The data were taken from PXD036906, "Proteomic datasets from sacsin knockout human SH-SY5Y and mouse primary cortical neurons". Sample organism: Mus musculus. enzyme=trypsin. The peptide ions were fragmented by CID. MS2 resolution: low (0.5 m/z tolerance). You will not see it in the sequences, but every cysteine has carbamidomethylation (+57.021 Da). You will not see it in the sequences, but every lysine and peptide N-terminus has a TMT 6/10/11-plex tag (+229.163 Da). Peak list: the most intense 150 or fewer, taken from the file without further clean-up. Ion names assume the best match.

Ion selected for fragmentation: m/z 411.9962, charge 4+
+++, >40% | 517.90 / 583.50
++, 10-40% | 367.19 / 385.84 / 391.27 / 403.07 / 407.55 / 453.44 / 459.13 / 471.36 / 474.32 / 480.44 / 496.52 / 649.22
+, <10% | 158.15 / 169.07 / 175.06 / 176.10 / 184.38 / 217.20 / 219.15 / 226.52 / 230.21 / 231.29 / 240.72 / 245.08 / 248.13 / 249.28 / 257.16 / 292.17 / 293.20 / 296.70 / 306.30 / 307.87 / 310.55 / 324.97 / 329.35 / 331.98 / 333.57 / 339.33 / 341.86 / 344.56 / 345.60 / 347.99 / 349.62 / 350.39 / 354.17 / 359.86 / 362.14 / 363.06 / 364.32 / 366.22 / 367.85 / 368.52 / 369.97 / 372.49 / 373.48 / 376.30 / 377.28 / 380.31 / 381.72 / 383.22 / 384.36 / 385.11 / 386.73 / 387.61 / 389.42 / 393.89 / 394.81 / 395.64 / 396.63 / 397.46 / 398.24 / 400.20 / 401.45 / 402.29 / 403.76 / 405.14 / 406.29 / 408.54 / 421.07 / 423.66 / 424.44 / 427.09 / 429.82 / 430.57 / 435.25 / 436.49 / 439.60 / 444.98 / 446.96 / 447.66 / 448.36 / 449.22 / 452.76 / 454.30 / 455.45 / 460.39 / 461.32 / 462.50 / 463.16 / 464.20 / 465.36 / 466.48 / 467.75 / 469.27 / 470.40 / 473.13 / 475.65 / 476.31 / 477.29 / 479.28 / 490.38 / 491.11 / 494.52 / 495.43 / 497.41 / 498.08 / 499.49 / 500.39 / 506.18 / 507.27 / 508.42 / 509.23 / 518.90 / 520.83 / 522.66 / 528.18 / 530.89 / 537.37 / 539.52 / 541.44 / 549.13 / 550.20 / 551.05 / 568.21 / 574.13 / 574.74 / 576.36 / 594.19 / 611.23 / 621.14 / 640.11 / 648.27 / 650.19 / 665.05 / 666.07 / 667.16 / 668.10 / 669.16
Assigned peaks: 376.30 y(1) | 474.32 y(6)^2 | 517.90 y(7)^2 | 367.19 b(1) | 480.44 b(2) | 306.30 b(3)^2 | 391.27 b(5)-H2O^2 | 583.50 y(8)^2 or a(3) | 407.55 prec-H2O^4
Candidate: HIMSTTNVRK
Confidence: 98%
Formula: C65[13C]8H127N19[15N]2O19S | Error: +0.6 ppm | Intensity explained: 38% | Organism: Mus musculus | Precursor neutral mass: 1643.956 Da